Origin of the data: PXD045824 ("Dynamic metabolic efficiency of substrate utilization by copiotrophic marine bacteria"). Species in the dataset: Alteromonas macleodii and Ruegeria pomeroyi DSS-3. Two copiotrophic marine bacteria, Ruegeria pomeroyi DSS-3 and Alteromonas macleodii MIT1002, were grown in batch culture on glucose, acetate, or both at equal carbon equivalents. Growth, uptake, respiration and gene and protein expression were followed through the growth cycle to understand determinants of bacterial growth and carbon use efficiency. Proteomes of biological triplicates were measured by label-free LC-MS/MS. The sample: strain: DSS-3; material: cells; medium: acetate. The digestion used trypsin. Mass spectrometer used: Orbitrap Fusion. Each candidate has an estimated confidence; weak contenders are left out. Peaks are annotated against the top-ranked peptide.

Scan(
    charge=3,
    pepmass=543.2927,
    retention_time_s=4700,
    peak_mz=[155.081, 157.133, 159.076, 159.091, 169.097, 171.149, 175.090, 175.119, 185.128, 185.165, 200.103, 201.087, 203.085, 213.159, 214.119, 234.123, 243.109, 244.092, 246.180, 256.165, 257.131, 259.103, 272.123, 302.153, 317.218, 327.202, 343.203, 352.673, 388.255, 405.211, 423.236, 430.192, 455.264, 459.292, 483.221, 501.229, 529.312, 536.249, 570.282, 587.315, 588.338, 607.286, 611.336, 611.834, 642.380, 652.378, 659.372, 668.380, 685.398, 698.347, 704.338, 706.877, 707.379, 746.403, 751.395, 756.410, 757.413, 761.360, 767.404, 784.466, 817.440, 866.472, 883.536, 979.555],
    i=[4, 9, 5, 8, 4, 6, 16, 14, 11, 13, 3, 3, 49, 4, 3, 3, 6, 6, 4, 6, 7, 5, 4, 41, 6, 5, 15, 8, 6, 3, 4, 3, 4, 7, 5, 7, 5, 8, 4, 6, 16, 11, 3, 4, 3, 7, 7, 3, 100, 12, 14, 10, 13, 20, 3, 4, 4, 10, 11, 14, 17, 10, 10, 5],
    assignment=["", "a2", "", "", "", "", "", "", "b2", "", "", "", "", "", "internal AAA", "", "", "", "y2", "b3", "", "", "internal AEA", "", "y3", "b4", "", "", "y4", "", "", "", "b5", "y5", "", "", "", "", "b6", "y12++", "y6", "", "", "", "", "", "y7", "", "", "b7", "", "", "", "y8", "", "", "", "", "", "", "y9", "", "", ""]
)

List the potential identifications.
LAAAQDQIASAEAAAVK
Confidence in the match: 99%
Runners-up: none